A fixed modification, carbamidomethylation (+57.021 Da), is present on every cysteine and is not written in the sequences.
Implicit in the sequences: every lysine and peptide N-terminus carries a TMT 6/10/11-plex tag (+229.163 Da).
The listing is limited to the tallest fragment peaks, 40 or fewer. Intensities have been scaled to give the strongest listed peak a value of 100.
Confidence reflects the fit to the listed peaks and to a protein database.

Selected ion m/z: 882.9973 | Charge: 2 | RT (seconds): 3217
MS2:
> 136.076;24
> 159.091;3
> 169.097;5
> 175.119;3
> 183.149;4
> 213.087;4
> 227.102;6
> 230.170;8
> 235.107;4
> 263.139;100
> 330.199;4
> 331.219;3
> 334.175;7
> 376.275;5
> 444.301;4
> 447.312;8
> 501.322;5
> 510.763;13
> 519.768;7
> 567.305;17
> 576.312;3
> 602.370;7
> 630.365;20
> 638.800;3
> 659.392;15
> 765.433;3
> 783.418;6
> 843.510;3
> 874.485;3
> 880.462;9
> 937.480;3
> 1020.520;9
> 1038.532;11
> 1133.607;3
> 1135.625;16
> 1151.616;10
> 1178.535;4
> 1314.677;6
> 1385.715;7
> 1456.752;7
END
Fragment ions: 630.365 = b4; 1135.625 = y10; 230.170 = tag ion; 602.370 = a4; 444.301 = b2; 331.219 = b1; 175.119 = y1; 874.485 = b6
Proposed sequence: TLADPFAGQVTLFR [90%]
Mods: only the fixed ones | Molecular formula: C79[13C]4H130N19[15N]O22 | Monoisotopic mass: 1763.9773 Da | Error: +1.5 ppm | Bond coverage: 5 of 13 | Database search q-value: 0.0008 | Organism: Oceanidesulfovibrio marinus | Measured neutral mass: 1763.980 Da | Residues the ladder does not order: A3-D4, P5-F6, A7-F13

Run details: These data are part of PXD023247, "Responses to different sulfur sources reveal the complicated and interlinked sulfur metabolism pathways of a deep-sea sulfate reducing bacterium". The biological source of the sample is Oceanidesulfovibrio marinus. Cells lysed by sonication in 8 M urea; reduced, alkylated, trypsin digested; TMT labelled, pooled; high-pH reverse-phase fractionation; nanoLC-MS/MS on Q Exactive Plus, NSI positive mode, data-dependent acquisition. Sample conditions: run type: fraction series; strain: CS1; material: cells. The peptides come from proteins digested with trypsin. MS2 spectra: HCD, acquired on Q Exactive Plus.